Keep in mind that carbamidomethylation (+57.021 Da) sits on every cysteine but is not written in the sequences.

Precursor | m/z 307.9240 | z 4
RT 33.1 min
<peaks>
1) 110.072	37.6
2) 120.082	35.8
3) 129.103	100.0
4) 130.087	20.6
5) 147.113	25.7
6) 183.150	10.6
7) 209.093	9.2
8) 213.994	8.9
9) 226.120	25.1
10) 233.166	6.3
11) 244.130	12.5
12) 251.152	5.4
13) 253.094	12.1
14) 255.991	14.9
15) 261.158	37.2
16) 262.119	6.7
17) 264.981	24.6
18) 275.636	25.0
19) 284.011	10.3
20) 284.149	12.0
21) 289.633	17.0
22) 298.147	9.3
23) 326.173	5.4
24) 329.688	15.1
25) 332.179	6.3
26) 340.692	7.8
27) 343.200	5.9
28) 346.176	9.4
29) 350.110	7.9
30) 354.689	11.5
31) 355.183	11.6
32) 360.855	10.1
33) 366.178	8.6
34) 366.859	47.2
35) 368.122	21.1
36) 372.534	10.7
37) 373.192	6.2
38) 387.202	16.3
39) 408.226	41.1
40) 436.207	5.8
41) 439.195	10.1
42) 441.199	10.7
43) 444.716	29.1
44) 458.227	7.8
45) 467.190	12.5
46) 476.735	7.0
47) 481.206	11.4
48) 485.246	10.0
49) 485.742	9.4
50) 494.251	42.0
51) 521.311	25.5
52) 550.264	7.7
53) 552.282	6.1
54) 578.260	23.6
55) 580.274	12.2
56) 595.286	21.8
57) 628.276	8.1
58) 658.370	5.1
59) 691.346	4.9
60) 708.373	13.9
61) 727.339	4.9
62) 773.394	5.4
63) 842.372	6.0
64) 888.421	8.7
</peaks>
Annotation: y1 (147.113); y2 (261.158); y3 (408.226); y4 (521.311); y5 (658.370); y5 2+ (329.688); y6 (773.394); y6 2+ (387.202); y7 (888.421); y7 2+ (444.716); y8 2+ (494.251); y9 3+ (372.534); b6 (708.373); b6 2+ (354.689); y1-H2O (129.103); y1-NH3 (130.087); y2-NH3 (244.130); y7-NH3 2+ (436.207); y8-H2O 2+ (485.246); y8-NH3 2+ (485.742); b6-NH3 (691.346); b6-NH3 2+ (346.176); internal-HL (251.152); internal-N[Deamidated]H (253.094); internal-FN (262.119); internal-KVD (343.200); internal-N[Deamidated]HL (366.178); internal-DN[Deamidated]H (368.122); internal-KVDN[Deamidated] (458.227); internal-VDN[Deamidated]H (467.190); internal-DN[Deamidated]HL (481.206); H immonium (110.072); F immonium (120.082)
Sequence: IKVDN[Deamidated]HLFNK
Confidence in the match: 0.99
Other contenders: none
Matched intensity: 61%; Neutral mass: 1227.667 Da; Order not shown by the fragments: none

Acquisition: Sample source (organism): Homo sapiens. Digestion protease: trypsin. Ion dissociation was performed by HCD.